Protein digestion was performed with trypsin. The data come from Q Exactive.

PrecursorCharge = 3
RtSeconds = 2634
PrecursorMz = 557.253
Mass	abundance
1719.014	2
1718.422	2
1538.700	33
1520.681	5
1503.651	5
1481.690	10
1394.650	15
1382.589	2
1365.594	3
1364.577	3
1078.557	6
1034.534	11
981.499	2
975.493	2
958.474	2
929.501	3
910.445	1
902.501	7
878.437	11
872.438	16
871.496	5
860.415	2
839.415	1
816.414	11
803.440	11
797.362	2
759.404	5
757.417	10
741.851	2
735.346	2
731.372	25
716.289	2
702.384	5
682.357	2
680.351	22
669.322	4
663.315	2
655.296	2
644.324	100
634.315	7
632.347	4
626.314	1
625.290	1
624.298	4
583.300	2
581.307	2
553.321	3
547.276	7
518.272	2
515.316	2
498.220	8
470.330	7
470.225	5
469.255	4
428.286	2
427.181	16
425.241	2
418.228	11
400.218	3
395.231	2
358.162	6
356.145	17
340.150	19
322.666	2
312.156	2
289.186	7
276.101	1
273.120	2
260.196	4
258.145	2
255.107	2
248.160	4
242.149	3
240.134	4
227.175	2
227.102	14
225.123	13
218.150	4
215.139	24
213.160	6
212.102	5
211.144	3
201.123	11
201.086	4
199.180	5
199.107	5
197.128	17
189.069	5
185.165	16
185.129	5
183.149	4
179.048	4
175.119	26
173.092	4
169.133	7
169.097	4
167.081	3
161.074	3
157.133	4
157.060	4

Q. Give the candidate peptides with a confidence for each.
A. MGSGGMDRFPSSGLDR (prob. 99%)

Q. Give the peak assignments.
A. y1 175.119, y6 634.315, y7 731.372, y8 878.437, y9 1034.534, y12++ 669.322, y13 1394.650, y14 1481.690, y15 1538.700, b2 189.069, b3 276.101, y2-NH3 273.120, y15-H2O 1520.681, a2 161.074, int(SGL-H2O) 240.134, int(SGL) 258.145

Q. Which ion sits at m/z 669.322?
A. At m/z 669.322: y12++, corresponding to the last 12 residues (GMDRFPSSGLDR), charge 2+.

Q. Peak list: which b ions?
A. b2 and b3.

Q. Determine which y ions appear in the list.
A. y1, y6, y7, y8, y9, y12, y13, y14 and y15.

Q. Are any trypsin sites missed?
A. Yes, 1: after R8.